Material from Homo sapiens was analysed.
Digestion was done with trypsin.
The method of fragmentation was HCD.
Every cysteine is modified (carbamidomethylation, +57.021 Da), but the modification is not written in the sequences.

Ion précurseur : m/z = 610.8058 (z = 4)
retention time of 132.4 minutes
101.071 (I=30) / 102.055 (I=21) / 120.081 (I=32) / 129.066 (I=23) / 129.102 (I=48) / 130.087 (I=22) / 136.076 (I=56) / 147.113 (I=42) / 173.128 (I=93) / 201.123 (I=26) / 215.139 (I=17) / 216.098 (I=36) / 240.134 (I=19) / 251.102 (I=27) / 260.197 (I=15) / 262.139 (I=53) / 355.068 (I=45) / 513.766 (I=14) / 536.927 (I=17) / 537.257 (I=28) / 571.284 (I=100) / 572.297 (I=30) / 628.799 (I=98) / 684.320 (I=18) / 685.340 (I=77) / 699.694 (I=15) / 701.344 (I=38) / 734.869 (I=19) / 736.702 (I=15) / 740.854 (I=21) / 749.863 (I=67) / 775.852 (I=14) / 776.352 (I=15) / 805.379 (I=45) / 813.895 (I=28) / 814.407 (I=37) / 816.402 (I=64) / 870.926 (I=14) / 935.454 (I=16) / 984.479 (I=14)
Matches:
1) TNEKVELQELN[+0.9840]DRFANYIDK, strong, 95%
Formula: C106H166N28O38 | Calculated mass: 2439.1918 Da | Precursor mass error: +0.9 ppm | Bond coverage: 12 of 19 | Protein: Vimentin (VIM, P08670) | Position in protein: 101-120 | Observed mass: 2439.194 Da | Stretches of unproven order: T1-N2, E3-K4, R13-I18
Identified fragments: 147.11 = y1, 262.14 = y2, 513.77 = y8++, 571.28 = y9++, 628.80 = y10++, 685.34 = y11++, 749.86 = y12++, 813.90 = y13++, 984.48 = y16++, 216.10 = b2, 572.30 = b5, 701.34 = b6, 129.10 = y1-H2O, 130.09 = y1-NH3, 740.85 = y12-H2O++, 805.38 = y13-NH3++, 684.32 = b6-NH3, 101.07 = Q immonium, 102.06 = E immonium, 120.08 = F immonium, 136.08 = Y immonium